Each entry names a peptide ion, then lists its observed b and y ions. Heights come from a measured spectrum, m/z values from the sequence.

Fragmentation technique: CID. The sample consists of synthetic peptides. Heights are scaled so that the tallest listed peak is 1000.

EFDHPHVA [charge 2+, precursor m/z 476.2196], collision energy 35
189.123 ... 118 [y2]
280.651 ... 118 [y5++]
382.162 ... 235 [b6++]
411.698 ... 177 [y7++]
423.235 ... 765 [y4]
431.696 ... 1000 [b7++]
529.204 ... 235 [b4]
560.294 ... 59 [y5]
675.321 ... 118 [y6]
763.316 ... 235 [b6]

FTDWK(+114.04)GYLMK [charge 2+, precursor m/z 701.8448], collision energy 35
249.123 ... 70 [b2]
278.153 ... 170 [y2]
364.150 ... 150 [b3]
391.237 ... 210 [y3]
425.198 ... 20 [b6++]
427.234 ... 330 [y6++]
520.273 ... 230 [y7++]
550.230 ... 120 [b4]
554.301 ... 140 [y4]
563.272 ... 10 [b8++]
577.787 ... 410 [y8++]
611.322 ... 1000 [y5]
628.311 ... 210 [y9++]
628.792 ... 190 [b9++]
792.367 ... 380 [b5]
849.389 ... 70 [b6]
853.460 ... 450 [y6]
1012.452 ... 160 [b7]
1039.539 ... 220 [y7]
1125.536 ... 190 [b8]
1154.566 ... 380 [y8]
1255.614 ... 20 [y9]
1256.577 ... 260 [b9]

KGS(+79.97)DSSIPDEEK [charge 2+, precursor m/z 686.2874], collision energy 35
276.155 ... 90 [y2]
353.122 ... 20 [b3]
405.198 ... 90 [y3]
468.149 ... 90 [b4]
520.225 ... 30 [y4]
555.181 ... 30 [b5]
617.278 ... 1000 [y5]
622.240 ... 60 [y11++]
642.213 ... 30 [b6]
730.362 ... 70 [y6]
755.297 ... 300 [b7]
817.394 ... 70 [y7]
852.350 ... 10 [b8]
904.426 ... 180 [y8]
967.377 ... 90 [b9]
1019.453 ... 90 [y9]
1096.419 ... 80 [b10]
1186.451 ... 20 [y10]
1225.462 ... 40 [b11]
1243.473 ... 30 [y11]

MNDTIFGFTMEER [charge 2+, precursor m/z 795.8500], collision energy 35
304.162 ... 20 [y2]
361.118 ... 40 [b3]
433.204 ... 50 [y3]
462.165 ... 60 [b4]
508.729 ... 20 [y8++]
564.245 ... 90 [y4]
565.271 ... 10 [y9++]
575.249 ... 160 [b5]
615.795 ... 20 [y10++]
665.292 ... 310 [y5]
673.308 ... 30 [y11++]
722.318 ... 140 [b6]
730.330 ... 30 [y12++]
779.339 ... 50 [b7]
812.361 ... 120 [y6]
869.382 ... 480 [y7]
926.408 ... 70 [b8]
1016.451 ... 1000 [y8]
1027.455 ... 30 [b9]
1129.535 ... 120 [y9]
1158.496 ... 20 [b10]
1230.582 ... 60 [y10]
1287.538 ... 20 [b11]
1345.609 ... 50 [y11]
1416.581 ... 20 [b12]

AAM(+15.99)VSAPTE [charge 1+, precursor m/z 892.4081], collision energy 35
346.161 ... 80 [y3]
389.185 ... 30 [b4]
417.198 ... 90 [y4]
476.217 ... 20 [b5]
504.230 ... 20 [y5]
547.254 ... 1000 [b6]
603.298 ... 40 [y6]
644.307 ... 20 [b7]
745.355 ... 100 [b8]
750.334 ... 80 [y7]

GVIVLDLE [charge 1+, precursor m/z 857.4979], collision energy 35
270.181 ... 20 [b3]
369.250 ... 60 [b4]
482.334 ... 140 [b5]
489.255 ... 60 [y4]
588.324 ... 100 [y5]
597.361 ... 350 [b6]
701.408 ... 50 [y6]
710.445 ... 1000 [b7]
800.476 ... 10 [y7]

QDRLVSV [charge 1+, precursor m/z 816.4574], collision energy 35
400.194 ... 130 [b3]
513.278 ... 50 [b4]
573.372 ... 1000 [y5]
612.346 ... 130 [b5]
688.399 ... 40 [y6]
699.378 ... 450 [b6]

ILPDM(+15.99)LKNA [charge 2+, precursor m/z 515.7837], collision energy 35
204.098 ... 30 [y2]
227.175 ... 180 [b2]
402.700 ... 1000 [y7++]
414.238 ... 30 [b7++]
439.255 ... 10 [b4]
459.242 ... 40 [y8++]
471.260 ... 60 [b8++]
586.291 ... 20 [b5]
592.312 ... 20 [y5]
699.375 ... 40 [b6]
707.339 ... 20 [y6]
804.392 ... 560 [y7]
827.470 ... 80 [b7]

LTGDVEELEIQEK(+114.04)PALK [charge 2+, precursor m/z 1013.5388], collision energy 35
331.234 ... 30 [y3]
387.187 ... 50 [b4]
428.287 ... 1000 [y4]
486.256 ... 70 [b5]
520.809 ... 10 [y8++]
585.330 ... 20 [y9++]
615.298 ... 100 [b6]
641.872 ... 20 [y10++]
670.425 ... 420 [y5]
706.393 ... 10 [y11++]
744.341 ... 180 [b7]
770.914 ... 30 [y12++]
799.467 ... 380 [y6]
820.449 ... 100 [y13++]
857.425 ... 170 [b8]
883.944 ... 40 [b15++]
927.526 ... 650 [y7]
940.486 ... 70 [b16++]
956.997 ... 260 [y16++]
986.468 ... 340 [b9]
1040.610 ... 580 [y8]
1099.552 ... 210 [b10]
1169.652 ... 570 [y9]
1227.610 ... 90 [b11]
1282.737 ... 280 [y10]
1356.653 ... 110 [b12]
1411.779 ... 160 [y11]
1540.822 ... 110 [y12]
1598.791 ... 180 [b13]
1639.890 ... 10 [y13]
1766.881 ... 10 [b15]

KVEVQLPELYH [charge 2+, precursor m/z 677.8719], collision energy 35
228.171 ... 40 [b2]
319.140 ... 160 [y2]
357.213 ... 80 [b3]
432.224 ... 100 [y3]
456.282 ... 110 [b4]
499.769 ... 10 [y8++]
518.805 ... 10 [b9++]
561.267 ... 40 [y4]
564.290 ... 30 [y9++]
584.340 ... 90 [b5]
600.337 ... 10 [b10++]
613.824 ... 30 [y10++]
658.320 ... 1000 [y5]
697.424 ... 410 [b6]
771.404 ... 340 [y6]
794.477 ... 30 [b7]
899.462 ... 150 [y7]
923.520 ... 150 [b8]
998.531 ... 220 [y8]
1036.604 ... 300 [b9]
1127.573 ... 330 [y9]
1199.667 ... 730 [b10]
1226.642 ... 200 [y10]

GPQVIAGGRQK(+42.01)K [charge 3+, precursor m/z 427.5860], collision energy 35
155.081 ... 50 [b2]
283.140 ... 70 [b3]
329.703 ... 20 [y5++]
358.214 ... 150 [y6++]
382.208 ... 130 [b4]
393.733 ... 200 [y7++]
418.741 ... 50 [b9++]
450.275 ... 540 [y8++]
495.293 ... 60 [b5]
499.809 ... 1000 [y9++]
563.838 ... 760 [y10++]
566.330 ... 60 [b6]
567.823 ... 40 [b11++]
623.351 ... 10 [b7]

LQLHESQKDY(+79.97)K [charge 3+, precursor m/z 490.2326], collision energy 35
242.150 ... 140 [b2]
355.234 ... 30 [b3]
390.142 ... 530 [y2]
424.681 ... 60 [y6++]
482.764 ... 10 [b8++]
505.169 ... 30 [y3]
540.278 ... 720 [b9++]
557.732 ... 170 [y8++]
614.274 ... 1000 [y9++]
621.336 ... 40 [b5]
633.264 ... 20 [y4]
661.792 ... 20 [b10++]
678.303 ... 50 [y10++]
836.426 ... 10 [b7]
848.355 ... 10 [y6]
977.398 ... 20 [y7]